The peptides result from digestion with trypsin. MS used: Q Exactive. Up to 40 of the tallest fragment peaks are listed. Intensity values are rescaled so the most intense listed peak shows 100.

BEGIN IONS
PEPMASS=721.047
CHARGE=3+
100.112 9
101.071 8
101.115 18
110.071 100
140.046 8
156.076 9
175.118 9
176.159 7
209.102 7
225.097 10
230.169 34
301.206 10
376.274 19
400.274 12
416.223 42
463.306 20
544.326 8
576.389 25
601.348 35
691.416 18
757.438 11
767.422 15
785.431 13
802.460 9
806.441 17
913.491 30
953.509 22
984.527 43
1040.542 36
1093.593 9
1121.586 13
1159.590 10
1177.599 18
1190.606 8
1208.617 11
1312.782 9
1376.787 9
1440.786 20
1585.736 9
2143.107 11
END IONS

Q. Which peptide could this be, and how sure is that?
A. [TMT6plex]-AVSGGPSQAHSFDDLSK[TMT6plex]
Confidence: 0.99

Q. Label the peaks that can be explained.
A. {"101.071": "immonium Q", "110.071": "immonium H", "209.102": "internal AH", "225.097": "internal HS", "230.169": "whole tag", "301.206": "b1", "376.274": "y1", "400.274": "b2", "463.306": "y2", "544.326": "b4", "576.389": "y3", "601.348": "b5", "691.416": "y4", "757.438": "a7", "767.422": "b7-H2O", "785.431": "b7", "806.441": "y5", "913.491": "b8", "953.509": "y6", "984.527": "b9", "1040.542": "y7", "1093.593": "a10", "1121.586": "b10", "1159.590": "y8-H2O", "1177.599": "y8", "1190.606": "b11-H2O", "1208.617": "b11", "1585.736": "b14"}

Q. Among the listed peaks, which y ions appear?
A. y1, y2, y3, y4, y5, y6, y7 and y8.